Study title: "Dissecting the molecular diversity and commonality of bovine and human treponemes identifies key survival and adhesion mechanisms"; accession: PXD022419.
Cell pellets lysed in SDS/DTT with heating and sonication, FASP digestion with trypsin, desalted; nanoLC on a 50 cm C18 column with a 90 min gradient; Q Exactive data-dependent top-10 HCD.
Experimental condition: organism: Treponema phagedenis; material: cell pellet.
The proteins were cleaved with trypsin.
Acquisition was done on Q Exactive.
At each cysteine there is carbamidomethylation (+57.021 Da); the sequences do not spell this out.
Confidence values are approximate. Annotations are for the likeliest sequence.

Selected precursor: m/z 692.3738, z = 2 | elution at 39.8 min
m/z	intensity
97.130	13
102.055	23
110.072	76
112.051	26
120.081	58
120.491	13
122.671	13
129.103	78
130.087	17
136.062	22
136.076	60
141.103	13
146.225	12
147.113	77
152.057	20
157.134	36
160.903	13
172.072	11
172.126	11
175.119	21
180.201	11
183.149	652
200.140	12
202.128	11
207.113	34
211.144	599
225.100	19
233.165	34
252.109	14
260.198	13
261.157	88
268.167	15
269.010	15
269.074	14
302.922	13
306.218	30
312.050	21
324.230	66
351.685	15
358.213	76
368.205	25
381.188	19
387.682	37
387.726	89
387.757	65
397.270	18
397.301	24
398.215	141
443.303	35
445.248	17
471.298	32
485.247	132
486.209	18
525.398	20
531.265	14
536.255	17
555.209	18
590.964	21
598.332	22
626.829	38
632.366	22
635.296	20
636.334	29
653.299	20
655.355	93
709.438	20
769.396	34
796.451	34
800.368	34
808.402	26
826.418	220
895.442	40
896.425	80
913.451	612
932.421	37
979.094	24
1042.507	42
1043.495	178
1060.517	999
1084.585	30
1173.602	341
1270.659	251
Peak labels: 147.11: y1+ +K; 261.16: y2+ +N; 398.22: y3+ +H; 485.25: y4+ +S; 598.33: y5+ +L; 655.36: y6+ +G; 769.40: y7+ +N; 826.42: y8+ +G; 913.45: y9+ +S; 1060.52: y10+ +F; 1173.60: y11+ +I; 1270.66: y12+ +P; 211.14: b2+ +LP; 324.23: b3+ +I; 471.30: b4+ +F; 129.10: y1-H2O+; 130.09: y1-NH3+; 381.19: y3-NH3+; 808.40: y8-H2O+; 895.44: y9-H2O+; 896.43: y9-NH3+; 1042.51: y10-H2O+; 1043.50: y10-NH3+; 626.83: y12-H2O++; 306.22: b3-H2O+; 183.15: a2+; 443.30: a4+; 172.07: int GN; 225.10: int SH; 252.11: int HN; 358.21: int PIF; 445.25: int PIFS; 110.07: imm. H; 120.08: imm. F
Sequence: LPIFSGNGLSHNK
How sure: high
Modified residues: none; Chemical formula: C62H98N18O18; Calculated mass: 1382.7306 Da; Matched intensity: 82%; Bonds covered: 12 of 12; Source protein: V-type ATP synthase beta chain (atpB, A0A0B7GQB5); Neutral mass: 1382.733 Da; Order not shown by the fragments: none